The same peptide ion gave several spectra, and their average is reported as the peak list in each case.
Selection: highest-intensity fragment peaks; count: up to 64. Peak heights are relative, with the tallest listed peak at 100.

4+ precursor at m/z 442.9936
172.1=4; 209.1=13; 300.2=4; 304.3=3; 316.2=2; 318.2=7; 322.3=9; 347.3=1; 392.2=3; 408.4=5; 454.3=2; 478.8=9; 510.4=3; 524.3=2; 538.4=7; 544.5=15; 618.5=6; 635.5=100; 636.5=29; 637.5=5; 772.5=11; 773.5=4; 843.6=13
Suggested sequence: DGPGELLMLAHPLHLR [high, 90%]
Intensity explained: 80% | Backbone bonds with an ion: 6 of 15 | Residues whose order the peaks leave open: D1-L7, L13-R16
Matched peaks: 318.2 y5 2+, 408.4 y3-NH3, 478.8 y8 2+, 538.4 y4, 544.5 y9 2+, 618.5 y5-NH3, 635.5 y5, 636.5 y5 iso1, 772.5 y6, 773.5 y6 iso1, 843.6 y7

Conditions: Material from Zea mays was analysed. Fragment ions were generated by HCD. Low-resolution MS/MS; allow 0.5 m/z on fragment masses.